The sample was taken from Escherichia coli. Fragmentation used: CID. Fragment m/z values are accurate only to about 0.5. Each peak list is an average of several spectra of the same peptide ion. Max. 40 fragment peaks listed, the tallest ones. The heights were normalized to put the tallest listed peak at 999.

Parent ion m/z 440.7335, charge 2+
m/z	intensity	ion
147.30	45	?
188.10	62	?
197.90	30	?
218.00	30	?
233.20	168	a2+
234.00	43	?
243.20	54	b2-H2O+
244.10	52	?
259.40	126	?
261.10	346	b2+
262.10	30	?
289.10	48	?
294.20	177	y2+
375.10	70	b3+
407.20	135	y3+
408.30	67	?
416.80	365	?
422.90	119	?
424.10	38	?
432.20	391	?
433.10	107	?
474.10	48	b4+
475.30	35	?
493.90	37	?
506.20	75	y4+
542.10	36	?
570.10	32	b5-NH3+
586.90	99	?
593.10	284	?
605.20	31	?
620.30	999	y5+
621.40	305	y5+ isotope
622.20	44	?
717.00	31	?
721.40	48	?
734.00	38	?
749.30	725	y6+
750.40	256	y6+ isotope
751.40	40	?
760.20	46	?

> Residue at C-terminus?
Lysine, K.

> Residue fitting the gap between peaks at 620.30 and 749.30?
Taking the difference yields 129.00, in agreement with glutamate (E), residue mass 129.04.

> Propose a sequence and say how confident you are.
MENVLFK, very strong

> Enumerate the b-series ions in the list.
b2, b3 and b4.